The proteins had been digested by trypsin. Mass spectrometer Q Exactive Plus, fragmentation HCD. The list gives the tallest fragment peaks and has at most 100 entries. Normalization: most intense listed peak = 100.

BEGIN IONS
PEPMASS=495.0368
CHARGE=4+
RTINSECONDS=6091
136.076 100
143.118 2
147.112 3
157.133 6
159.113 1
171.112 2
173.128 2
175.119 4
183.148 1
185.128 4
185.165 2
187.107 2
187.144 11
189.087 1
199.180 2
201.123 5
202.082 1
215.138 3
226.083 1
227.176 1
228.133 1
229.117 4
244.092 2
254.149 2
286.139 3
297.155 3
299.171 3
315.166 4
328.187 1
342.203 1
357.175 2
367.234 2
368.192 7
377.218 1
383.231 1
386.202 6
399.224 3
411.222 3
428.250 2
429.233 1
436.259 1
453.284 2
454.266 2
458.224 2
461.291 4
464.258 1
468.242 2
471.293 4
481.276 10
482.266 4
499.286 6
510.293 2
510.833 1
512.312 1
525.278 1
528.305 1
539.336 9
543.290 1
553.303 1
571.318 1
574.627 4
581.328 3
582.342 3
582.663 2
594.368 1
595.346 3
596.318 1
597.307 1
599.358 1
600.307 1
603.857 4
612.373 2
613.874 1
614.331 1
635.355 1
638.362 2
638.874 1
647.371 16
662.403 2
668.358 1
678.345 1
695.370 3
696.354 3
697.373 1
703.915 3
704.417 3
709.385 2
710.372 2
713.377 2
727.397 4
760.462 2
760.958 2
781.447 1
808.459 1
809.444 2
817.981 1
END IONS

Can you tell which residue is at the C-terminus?
Arginine, R.

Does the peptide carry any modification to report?
None to report.

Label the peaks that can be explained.
ion	m/z
y1 +R	175.119
y8++	461.291
y10++ +GV	539.336
y11++ +E	603.857
y12++ +S	647.371
y13++ +I	703.915
y14++ +L	760.462
b2 +TL	215.138
b4 +QD	458.224
y11-NH3++	595.346
y12-H2O++	638.362
b5-H2O	553.303
a2	187.144
y13++ isotope	704.417
y14++ isotope	760.958

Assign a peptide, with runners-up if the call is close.
TLQDLISEGVAGRHILVR (prob. 99%)

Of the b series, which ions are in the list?
b2 and b4.

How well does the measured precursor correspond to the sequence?
Calculated m/z 495.0365 implies an error of +0.7 ppm.

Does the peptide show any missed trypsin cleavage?
The missed-cleavage count is 1, with no cut after R13.